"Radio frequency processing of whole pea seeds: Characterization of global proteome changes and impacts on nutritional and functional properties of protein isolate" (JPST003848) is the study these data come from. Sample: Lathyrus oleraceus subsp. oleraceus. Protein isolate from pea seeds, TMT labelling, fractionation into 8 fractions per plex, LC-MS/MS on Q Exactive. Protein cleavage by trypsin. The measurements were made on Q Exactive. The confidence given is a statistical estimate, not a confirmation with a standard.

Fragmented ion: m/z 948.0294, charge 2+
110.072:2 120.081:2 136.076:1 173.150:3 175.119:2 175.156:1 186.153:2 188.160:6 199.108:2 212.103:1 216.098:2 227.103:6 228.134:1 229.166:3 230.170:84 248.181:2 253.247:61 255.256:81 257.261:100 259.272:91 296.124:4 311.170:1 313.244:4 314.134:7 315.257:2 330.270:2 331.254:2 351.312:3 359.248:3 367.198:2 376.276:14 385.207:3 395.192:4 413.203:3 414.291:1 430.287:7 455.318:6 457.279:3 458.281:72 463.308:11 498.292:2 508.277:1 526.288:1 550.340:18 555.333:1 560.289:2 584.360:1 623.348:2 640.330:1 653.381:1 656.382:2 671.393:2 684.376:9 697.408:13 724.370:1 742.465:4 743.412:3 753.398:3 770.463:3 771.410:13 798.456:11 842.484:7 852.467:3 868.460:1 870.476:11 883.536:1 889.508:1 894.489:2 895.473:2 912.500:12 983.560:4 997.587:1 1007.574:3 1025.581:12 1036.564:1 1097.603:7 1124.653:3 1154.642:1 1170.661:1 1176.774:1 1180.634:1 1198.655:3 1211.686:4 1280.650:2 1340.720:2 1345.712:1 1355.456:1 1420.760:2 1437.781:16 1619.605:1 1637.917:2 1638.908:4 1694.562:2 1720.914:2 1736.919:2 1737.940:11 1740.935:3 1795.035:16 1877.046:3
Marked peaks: 376.276 y(1)+ +K(tmt), 463.308 y(2)+ +S, 550.340 y(3)+ +S, 697.408 y(4)+ +F, 798.456 y(5)+ +T, 912.500 y(6)+ +N, 1025.581 y(7)+ +L, 1124.653 y(8)+ +V, 1211.686 y(9)+ +S, 1340.720 y(10)+ +E, 1437.781 y(11)+ +P, 458.281 b(1)+ +(tmt)-K(succ), 555.333 b(2)+ +P, 684.376 b(3)+ +E, 771.410 b(4)+ +S, 870.476 b(5)+ +V, 983.560 b(6)+ +L, 1097.603 b(7)+ +N, 1198.655 b(8)+ +T, 1345.712 b(9)+ +F, 359.248 y(1)-NH3+, 894.489 y(6)-H2O+, 895.473 y(6)-NH3+, 1007.574 y(7)-H2O+, 1420.760 y(11)-NH3+, 753.398 b(4)-H2O+, 852.467 b(5)-H2O+, 1180.634 b(8)-H2O+, 430.287 a(1)+, 656.382 a(3)+, 743.412 a(4)+, 842.484 a(5)+, 1170.661 a(8)+, 296.124 int(PES-H2O), 314.134 int(PES), 413.203 int(PESV), 526.288 int(PESVL), 640.330 int(PESVLN), 120.081 immonium F, 230.170 cleaved tag
Ranking:
1) (tmt)-K(succ)PESVLNTFSSK(tmt) - 90%
Modifications: a TMT 6/10/11-plex tag on the N-terminus, succinylation on K1 and a TMT 6/10/11-plex tag on K12
Theoretical neutral mass: 1894.0453 Da
Backbone bonds with an ion: 11 of 11
Protein: p54 protein (p54, O49927)
Position in protein: 227-238
Protein's organism: Pisum sativum
Neutral mass: 1894.044 Da
Stretches of unproven order: none